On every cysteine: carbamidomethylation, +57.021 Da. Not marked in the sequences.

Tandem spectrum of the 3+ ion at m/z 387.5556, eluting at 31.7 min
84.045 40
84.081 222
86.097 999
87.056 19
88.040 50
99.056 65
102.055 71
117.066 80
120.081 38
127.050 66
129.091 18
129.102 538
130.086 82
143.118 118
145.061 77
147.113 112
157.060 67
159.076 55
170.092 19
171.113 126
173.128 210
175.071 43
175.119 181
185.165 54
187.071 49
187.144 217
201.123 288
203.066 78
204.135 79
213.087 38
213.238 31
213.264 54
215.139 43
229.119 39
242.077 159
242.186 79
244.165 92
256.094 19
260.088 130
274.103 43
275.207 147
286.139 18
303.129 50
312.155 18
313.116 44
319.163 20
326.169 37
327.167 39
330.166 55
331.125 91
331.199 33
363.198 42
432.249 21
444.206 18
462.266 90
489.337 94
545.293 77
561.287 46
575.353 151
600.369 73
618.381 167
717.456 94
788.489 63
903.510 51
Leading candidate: LGSDAVETLKK (very strong, 99%)
Modifications: none
Elemental formula: C50H89N13O18
Calculated monoisotopic mass: 1159.6449 Da
Cleavages seen: 8 of 10
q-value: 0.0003
Measured neutral mass: 1159.645 Da
Fragment assignments: 147.113 is y1, 275.207 is y2, 489.337 is y4, 618.381 is y5, 717.456 is y6, 788.489 is y7, 903.510 is y8, 171.113 is b2, 444.206 is b5, 129.102 is y1-H2O, 130.086 is y1-NH3, 600.369 is y5-H2O, 143.118 is a2, 242.077 is int. GSD-H2O, 256.094 is int. SDA-H2O, 260.088 is int. GSD, 274.103 is int. SDA, 286.139 is int. DAV, 312.155 is int. VET-H2O, 330.166 is int. VET, 331.125 is int. GSDA, 84.045 is immonium E-H2O, 84.081 is immonium K-NH3, 86.097 is immonium L/I, 88.040 is immonium D, 102.055 is immonium E

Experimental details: The sample under study is from Dreissena polymorpha. Protease for the digest: trypsin. What were the spectra measured on? Q Exactive HF.